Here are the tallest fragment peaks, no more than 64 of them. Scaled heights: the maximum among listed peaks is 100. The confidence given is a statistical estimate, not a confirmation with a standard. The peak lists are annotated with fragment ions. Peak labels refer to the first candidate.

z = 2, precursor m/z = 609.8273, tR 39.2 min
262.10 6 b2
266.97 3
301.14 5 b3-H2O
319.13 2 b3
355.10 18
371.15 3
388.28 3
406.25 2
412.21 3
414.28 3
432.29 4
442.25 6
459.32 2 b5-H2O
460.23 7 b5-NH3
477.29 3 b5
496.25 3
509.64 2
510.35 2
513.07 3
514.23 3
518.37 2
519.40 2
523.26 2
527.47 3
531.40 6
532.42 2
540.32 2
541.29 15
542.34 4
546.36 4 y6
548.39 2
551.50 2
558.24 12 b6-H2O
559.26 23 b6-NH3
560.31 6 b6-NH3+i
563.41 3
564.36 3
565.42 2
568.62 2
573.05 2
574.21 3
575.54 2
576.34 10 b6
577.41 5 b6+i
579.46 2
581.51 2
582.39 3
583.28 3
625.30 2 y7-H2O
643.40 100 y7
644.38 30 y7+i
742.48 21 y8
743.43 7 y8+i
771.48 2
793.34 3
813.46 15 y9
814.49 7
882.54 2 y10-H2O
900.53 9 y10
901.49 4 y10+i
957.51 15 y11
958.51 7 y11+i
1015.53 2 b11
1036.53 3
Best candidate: FNGSAVPASAIGK - confident
Modifications: none | Monoisotopic mass: 1217.6404 Da | Explained intensity: 68% | Bond coverage: 7 of 12 | Source protein: Ribosomal protein L35A, putative (Tc00.1047053506559.470, Q4E581) | Organism: Trypanosoma cruzi | Order not fixed by the main ion series: F1-N2, A8-I11, G12-K13

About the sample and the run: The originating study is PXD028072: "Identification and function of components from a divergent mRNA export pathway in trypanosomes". Taxonomy: Trypanosoma cruzi Dm28c. Sample details: strain: Dm28c; treatment: pull-down bait TcSub2. The protease here was trypsin. The peptides were measured on LTQ Orbitrap XL ETD. MS2 resolution: low (0.5 m/z tolerance).